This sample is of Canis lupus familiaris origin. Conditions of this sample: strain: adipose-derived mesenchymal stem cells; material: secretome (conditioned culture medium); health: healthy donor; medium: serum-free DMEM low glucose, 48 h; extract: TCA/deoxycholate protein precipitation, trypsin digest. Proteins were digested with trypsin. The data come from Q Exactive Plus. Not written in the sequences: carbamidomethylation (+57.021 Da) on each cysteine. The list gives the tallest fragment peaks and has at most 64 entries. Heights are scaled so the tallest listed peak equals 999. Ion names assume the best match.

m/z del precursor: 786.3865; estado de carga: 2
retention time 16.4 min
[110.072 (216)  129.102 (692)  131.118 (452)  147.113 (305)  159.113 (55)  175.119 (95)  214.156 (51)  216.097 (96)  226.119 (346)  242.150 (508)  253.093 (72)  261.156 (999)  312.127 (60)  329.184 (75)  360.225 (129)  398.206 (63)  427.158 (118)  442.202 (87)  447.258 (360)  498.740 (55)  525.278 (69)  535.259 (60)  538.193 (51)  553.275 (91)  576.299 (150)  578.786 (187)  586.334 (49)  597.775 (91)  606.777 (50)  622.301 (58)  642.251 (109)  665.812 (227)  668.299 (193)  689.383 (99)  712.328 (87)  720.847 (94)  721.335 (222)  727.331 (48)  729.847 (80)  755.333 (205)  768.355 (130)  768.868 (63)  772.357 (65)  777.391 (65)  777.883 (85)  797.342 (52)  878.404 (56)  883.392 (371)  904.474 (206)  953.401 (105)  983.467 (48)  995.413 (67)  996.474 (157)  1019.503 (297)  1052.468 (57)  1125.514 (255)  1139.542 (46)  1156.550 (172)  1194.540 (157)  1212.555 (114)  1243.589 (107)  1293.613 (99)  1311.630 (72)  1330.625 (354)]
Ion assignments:
mz,ion
147.113,y1
261.156,y2
360.225,y3
447.258,y4
576.299,y5
689.383,y6
904.474,y8
1019.503,y9
1156.550,y10
578.786,y10++
1243.589,y11
622.301,y11++
1330.625,y12
665.812,y12++
729.847,y13++
242.150,b2
329.184,b3
553.275,b5
668.299,b6
755.333,b7
883.392,b8
442.202,b8++
996.474,b9
498.740,b9++
1125.514,b10
1212.555,b11
606.777,b11++
1311.630,b12
129.102,y1-H2O
1139.542,y10-NH3
720.847,y13-H2O++
721.335,y13-NH3++
398.206,b4-H2O
535.259,b5-H2O
1194.540,b11-H2O
597.775,b11-H2O++
1293.613,b12-H2O
214.156,a2
525.278,a5
777.391,precursor-H2O++
777.883,precursor-NH3++
216.097,int. QS
253.093,int. HD
427.158,int. SSHD
110.072,immonium H
Proposed peptide: IQSSHDSQLESVNK (confidence 99%)
PTMs: none
Monoisotopic mass: 1570.7587 Da
Bond coverage: 13 of 13
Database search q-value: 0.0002
Measured neutral mass: 1570.758 Da
Order not shown by the fragments: none